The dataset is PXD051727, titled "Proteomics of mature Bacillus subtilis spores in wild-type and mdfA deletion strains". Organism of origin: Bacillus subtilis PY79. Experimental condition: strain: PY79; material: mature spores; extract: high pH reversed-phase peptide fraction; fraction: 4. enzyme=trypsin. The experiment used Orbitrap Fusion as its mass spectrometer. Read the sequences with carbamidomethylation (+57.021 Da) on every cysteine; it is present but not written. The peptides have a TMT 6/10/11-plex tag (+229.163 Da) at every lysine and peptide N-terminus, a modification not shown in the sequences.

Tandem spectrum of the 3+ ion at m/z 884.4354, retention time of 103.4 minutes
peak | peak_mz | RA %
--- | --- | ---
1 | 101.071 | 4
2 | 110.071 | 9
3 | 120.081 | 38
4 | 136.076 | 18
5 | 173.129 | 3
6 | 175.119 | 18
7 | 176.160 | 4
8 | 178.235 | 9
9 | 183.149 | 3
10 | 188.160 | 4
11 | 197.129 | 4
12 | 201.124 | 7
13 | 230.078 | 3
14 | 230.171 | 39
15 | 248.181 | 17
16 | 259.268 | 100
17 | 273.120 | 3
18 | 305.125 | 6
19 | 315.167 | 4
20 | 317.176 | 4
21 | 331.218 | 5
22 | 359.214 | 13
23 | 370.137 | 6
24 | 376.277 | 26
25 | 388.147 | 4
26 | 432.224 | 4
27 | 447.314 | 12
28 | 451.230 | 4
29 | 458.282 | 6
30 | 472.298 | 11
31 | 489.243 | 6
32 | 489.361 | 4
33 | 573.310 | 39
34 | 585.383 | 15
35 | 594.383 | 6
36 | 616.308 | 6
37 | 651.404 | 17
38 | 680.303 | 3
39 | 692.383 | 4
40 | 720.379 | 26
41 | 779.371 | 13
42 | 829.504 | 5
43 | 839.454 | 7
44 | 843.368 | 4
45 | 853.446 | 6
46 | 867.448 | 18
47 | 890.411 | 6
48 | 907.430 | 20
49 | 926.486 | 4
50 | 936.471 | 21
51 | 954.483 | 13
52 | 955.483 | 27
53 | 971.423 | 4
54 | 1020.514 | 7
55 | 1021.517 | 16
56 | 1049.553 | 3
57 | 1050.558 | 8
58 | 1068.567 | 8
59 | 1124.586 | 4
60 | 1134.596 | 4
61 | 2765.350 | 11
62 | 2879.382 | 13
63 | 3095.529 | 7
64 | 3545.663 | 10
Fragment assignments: 230.171 -> tag ion; 573.310 -> b3; 120.081 -> immonium F; 720.379 -> b4; 936.471 -> b6-H2O; 907.430 -> y8-CH4SO; 136.076 -> immonium Y; 175.119 -> y1; 867.448 -> b5; 779.371 -> y7-CH4SO; 954.483 -> b6; 359.214 -> b1; 1020.514 -> y9-CH4SO; 839.454 -> a5; 458.282 -> b2; 616.308 -> y6-CH4SO; 331.218 -> a1; 926.486 -> a6; 843.368 -> y7; 1124.586 -> b8; 432.224 -> y4; 101.071 -> immonium Q; 388.147 -> int GTND; 971.423 -> y8; 692.383 -> a4; 680.303 -> y6; 1049.553 -> b7-H2O; 273.120 -> y2-NH3
Suggested sequence: EVDFFSIGTNDLIQYTM(ox)AADR
Probability: 0.99
PTMs: oxidation on M17 | Chemical formula: C114[13C]4H180N27[15N]O39S | Calculated mass: 2650.2788 Da | Mass error: +2.1 ppm | Intensity explained: 46% | Bonds covered: 12 of 20 | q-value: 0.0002 | Source protein: Phosphoenolpyruvate-protein phosphotransferase (ptsI, P08838) | Location: 445-465 | Neutral mass: 2650.284 Da | Residues whose order the peaks leave open: I7-G8, T9-I13, T16-M17, A18-D20